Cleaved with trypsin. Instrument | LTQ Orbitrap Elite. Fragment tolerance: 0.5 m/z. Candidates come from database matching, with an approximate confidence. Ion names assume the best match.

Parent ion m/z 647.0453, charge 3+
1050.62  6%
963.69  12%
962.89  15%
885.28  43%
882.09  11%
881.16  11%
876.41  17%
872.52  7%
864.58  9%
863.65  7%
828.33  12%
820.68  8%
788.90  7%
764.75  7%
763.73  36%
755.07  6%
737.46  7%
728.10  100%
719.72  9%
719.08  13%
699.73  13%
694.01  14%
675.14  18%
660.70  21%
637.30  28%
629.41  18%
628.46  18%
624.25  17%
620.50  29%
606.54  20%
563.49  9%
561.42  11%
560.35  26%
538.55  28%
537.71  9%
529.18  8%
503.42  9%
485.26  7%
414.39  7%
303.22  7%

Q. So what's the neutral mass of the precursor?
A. The m/z less the proton mass (1.00728), all multiplied by 3, is 1938.114 Da.

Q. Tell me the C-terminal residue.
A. Lysine, symbol K.

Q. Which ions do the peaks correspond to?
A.
b(5): 485.26
y(11)(2+): 538.55
b(12)(2+): 560.35
y(5): 563.49
y(12)(2+): 606.54
y(6): 620.50
b(7)-NH3: 624.25
b(14)(2+): 660.70
y(14)(2+): 699.73
y(15)(2+): 728.10
b(16)(2+): 737.46
y(16)(2+): 763.73
y(8): 820.68
y(17)(2+): 828.33
b(9): 864.58
y(18)(2+): 885.28

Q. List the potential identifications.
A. AVNEAGVSK(+8)PSATVGPVIVK(+8) [0.99]